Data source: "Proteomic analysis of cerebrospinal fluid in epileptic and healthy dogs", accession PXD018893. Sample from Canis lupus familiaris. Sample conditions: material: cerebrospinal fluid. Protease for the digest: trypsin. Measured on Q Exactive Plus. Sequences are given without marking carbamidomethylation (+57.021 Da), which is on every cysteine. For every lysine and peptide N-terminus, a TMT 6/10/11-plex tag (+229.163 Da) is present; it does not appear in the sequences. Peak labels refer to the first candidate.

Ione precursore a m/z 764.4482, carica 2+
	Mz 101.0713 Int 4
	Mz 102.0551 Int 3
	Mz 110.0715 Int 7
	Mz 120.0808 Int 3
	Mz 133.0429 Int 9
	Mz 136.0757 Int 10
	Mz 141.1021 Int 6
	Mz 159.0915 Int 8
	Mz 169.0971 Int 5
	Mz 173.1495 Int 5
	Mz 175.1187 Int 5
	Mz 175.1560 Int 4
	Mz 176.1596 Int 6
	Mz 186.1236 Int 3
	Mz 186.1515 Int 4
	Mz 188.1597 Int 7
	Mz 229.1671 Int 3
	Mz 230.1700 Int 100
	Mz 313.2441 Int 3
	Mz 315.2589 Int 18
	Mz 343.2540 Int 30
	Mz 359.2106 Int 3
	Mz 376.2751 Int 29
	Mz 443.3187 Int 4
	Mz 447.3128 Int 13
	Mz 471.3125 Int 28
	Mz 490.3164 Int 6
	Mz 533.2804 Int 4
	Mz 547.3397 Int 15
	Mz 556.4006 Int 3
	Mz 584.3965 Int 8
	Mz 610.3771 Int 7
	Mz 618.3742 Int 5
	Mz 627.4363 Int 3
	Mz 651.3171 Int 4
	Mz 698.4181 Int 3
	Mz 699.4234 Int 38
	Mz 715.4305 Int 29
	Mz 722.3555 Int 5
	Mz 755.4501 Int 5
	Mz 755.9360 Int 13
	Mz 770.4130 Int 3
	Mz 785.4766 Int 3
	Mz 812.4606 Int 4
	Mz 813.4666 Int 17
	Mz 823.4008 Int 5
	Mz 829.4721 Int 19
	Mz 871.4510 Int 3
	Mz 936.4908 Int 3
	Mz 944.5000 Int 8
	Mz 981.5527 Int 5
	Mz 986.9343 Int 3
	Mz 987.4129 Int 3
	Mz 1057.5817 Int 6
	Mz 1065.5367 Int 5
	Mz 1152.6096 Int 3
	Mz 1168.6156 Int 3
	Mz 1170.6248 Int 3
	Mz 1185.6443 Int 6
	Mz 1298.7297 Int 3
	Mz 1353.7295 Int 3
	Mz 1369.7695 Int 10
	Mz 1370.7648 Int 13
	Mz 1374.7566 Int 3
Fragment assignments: 376.2751 -> y1, 490.3164 -> y2, 547.3397 -> y3, 618.3742 -> y4, 715.4305 -> y5, 829.4721 -> y6, 944.5000 -> y7, 1057.5817 -> y8, 1185.6443 -> y9, 343.2540 -> b1, 471.3125 -> b2, 584.3965 -> b3, 699.4234 -> b4, 813.4666 -> b5, 981.5527 -> b7, 1152.6096 -> b9, 1168.6156 -> y9-NH3, 315.2589 -> a1, 443.3187 -> a2, 556.4006 -> a3, 785.4766 -> a5, 755.9360 -> p-NH3²⁺, 141.1021 -> int. PA-CO, 169.0971 -> int. PA, 101.0713 -> Imm-Q, 230.1700 -> whole tag
Proposed sequence: LQLDNPAGNK
Estimated probability: 0.99
PTMs: only the fixed ones | Chemical formula: C61[13C]8H116N16[15N]2O20 | Error: -0.3 ppm | Share of listed intensity explained: 68% | Backbone bonds with an ion: 9 of 9 | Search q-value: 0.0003 | Order not shown by the fragments: none